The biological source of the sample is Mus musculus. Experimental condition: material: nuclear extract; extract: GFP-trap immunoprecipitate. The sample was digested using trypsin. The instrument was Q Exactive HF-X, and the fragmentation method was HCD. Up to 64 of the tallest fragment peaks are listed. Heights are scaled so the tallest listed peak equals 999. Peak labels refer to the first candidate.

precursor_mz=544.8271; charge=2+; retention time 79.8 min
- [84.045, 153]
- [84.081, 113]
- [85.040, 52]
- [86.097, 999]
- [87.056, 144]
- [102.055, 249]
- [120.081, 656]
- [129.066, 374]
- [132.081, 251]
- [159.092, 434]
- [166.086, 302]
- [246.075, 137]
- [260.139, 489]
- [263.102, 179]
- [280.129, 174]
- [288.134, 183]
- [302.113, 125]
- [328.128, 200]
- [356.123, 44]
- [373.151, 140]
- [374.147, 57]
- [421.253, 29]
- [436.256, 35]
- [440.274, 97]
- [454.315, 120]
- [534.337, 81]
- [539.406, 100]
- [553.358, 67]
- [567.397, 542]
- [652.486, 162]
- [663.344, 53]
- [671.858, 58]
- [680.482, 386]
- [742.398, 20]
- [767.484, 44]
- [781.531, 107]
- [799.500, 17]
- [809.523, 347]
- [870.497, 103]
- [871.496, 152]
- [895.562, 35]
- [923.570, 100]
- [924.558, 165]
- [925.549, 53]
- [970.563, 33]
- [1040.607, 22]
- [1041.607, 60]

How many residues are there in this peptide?
Number of residues: 9.

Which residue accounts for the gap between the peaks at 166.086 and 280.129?
Measured gap 114.043 versus residue mass 114.043: a match to asparagine (N).

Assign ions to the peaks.
166.086 (y1+ +F) | 280.129 (y2+ +N) | 454.315 (b4+) | 567.397 (b5+ +L) | 680.482 (b6+ +L) | 809.523 (b7+ +E) | 923.570 (b8+ +N) | 263.102 (y2-NH3+) | 539.406 (a5+) | 652.486 (a6+) | 781.531 (a7+) | 84.045 (E-H2O immonium) | 86.097 (L/I immonium) | 87.056 (N immonium) | 102.055 (E immonium) | 120.081 (F immonium)

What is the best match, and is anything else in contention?
* RILALLENF (99%)
Likely also present: TWWDAVCTLIHRK, charge 3, m/z 543.62; its peaks: 288.134 (b2+) | 440.274 (y3+) | 553.358 (y4+) | 767.484 (y6+) | 870.497 (y7+) | 1040.607 (y9+)